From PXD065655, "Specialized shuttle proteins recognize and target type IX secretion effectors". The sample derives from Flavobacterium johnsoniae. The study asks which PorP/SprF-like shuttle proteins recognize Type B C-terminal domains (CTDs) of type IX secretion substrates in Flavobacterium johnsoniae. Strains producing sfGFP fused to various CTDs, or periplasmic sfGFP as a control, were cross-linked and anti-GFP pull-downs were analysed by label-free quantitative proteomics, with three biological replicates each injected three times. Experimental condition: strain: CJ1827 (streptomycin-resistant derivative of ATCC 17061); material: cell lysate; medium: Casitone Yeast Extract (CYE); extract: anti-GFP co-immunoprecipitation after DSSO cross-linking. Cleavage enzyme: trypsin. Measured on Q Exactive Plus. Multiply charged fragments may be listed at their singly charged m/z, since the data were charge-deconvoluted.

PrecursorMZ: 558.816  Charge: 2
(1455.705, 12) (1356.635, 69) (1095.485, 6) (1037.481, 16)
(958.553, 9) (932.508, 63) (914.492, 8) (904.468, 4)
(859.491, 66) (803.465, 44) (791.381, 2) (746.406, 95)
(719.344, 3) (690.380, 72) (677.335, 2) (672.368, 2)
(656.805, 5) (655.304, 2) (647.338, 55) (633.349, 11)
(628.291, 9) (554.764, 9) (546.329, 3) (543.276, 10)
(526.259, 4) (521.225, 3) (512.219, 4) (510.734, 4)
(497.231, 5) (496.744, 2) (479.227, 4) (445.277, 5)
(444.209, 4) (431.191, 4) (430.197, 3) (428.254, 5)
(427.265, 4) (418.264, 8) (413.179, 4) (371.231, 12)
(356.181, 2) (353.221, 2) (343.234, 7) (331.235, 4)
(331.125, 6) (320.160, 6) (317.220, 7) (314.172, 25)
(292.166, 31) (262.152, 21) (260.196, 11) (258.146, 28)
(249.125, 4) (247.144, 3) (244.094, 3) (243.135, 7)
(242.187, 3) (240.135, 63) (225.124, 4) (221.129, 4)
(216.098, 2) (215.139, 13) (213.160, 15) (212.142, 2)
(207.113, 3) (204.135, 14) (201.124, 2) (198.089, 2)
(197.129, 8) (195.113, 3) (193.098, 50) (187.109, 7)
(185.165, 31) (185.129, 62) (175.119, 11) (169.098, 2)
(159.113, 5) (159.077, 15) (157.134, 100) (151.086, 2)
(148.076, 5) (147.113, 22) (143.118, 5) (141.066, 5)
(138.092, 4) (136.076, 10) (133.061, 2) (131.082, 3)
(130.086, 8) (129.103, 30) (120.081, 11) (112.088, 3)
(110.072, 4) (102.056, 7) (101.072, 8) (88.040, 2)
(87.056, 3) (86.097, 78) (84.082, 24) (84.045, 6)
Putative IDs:
* AIELGSQSAIK: 0.99
Molecular formula: C48H85N13O17; Bonds covered: 8 of 10; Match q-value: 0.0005; Protein's organism: Flavobacterium johnsoniae; Order not fixed by the main ion series: A1-I2, G5-S6
Fragment ions: {"147.113": "y1", "260.196": "y2", "331.235": "y3", "418.264": "y4", "546.329": "y5", "690.380": "y7", "803.465": "y8", "932.508": "y9", "185.129": "b2", "314.172": "b3", "129.103": "y1-18", "130.086": "y1-17", "242.187": "y2-18", "672.368": "y7-18", "914.492": "y9-18", "157.134": "a2", "240.135": "internal-LGS-18", "258.146": "internal-LGS", "84.045": "Imm-E-18", "84.082": "Imm-K-17", "86.097": "Imm-L/I", "101.072": "Imm-Q", "102.056": "Imm-E"}